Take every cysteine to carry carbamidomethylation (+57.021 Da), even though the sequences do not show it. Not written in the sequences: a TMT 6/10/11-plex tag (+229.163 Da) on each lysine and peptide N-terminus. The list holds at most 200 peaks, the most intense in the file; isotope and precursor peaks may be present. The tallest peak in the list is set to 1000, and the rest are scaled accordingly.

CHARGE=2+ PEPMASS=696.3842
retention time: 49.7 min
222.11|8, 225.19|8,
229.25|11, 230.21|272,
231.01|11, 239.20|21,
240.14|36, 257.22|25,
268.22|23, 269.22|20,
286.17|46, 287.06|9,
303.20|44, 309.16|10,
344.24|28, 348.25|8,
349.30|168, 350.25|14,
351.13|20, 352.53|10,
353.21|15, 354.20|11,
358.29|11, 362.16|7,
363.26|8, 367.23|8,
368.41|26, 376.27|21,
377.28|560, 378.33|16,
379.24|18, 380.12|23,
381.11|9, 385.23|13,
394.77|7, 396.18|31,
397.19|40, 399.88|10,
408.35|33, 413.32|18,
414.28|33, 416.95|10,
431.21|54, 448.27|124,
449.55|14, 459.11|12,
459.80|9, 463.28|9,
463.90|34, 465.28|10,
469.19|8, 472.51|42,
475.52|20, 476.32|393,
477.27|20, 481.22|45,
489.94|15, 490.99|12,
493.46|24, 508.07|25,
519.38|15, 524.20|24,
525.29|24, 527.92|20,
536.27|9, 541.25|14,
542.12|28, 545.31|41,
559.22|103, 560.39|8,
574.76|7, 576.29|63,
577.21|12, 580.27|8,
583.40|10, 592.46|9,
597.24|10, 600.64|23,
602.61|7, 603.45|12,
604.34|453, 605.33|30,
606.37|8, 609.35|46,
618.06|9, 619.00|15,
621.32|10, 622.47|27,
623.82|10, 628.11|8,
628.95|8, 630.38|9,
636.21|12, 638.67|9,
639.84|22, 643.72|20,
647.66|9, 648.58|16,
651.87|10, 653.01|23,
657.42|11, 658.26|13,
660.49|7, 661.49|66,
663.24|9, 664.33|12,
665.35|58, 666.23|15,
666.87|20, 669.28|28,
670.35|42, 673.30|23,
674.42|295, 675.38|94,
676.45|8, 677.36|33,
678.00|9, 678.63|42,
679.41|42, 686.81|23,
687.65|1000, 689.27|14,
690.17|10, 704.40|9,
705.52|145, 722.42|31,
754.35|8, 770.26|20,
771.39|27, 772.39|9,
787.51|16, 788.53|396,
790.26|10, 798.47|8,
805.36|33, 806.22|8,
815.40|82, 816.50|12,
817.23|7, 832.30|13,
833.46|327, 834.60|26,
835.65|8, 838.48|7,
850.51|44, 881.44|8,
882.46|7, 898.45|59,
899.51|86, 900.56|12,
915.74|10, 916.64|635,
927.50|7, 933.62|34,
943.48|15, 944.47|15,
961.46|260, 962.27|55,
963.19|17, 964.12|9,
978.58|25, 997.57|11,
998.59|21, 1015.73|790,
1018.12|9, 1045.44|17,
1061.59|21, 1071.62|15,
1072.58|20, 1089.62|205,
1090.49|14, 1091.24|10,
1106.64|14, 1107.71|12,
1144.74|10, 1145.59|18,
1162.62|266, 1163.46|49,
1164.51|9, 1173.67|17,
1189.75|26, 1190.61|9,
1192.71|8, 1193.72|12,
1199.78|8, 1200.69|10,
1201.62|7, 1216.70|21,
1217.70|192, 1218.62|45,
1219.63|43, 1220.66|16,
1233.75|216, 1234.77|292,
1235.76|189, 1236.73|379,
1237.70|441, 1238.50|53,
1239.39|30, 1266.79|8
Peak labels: 286.17 = y2-NH3+; 303.20 = y2+; 349.30 = a1+; 377.28 = b1+; 378.33 = b1+ isotope; 414.28 = y3-NH3+; 431.21 = y3+; 448.27 = a2+; 476.32 = b2+; 477.27 = b2+ isotope; 559.22 = y4+; 560.39 = y4+ isotope; 604.34 = b3+; 605.33 = b3+ isotope; 670.35 = y5-NH3+; 687.65 = precursor-H2O++; 705.52 = b4+; 771.39 = y6-NH3+; 772.39 = y6-NH3+ isotope; 788.53 = y6+; 815.40 = b5-H2O+; 816.50 = b5-H2O+ isotope; 833.46 = b5+; 834.60 = b5+ isotope; 898.45 = y7-H2O+; 899.51 = y7-NH3+; 900.56 = y7-NH3+ isotope; 916.64 = y7+; 961.46 = b6+; 962.27 = b6+ isotope; 998.59 = y8-NH3+; 1015.73 = y8+; 1072.58 = b7-NH3+; 1089.62 = b7+; 1090.49 = b7+ isotope; 1217.70 = b8+; 1218.62 = b8+ isotope
Best hit: FVQTQQQQR
Probability correct: 99%
Not ruled out: none
Mods: only the fixed ones
Monoisotopic mass: 1390.7520 Da
Mass error: +1.3 ppm
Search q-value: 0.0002
Precursor neutral mass: 1390.754 Da
Order taken from the database: none

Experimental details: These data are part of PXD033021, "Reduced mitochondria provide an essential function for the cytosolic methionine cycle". Species: Paratrimastix pyriformis. Experimental condition: material: cells; tmt channels: differential centrifugation subcellular fractions (LOPIT). The digesting enzyme was trypsin. MS instrument: Orbitrap Fusion | fragmentation: CID. Expect fragment mass errors of up to 0.5 m/z.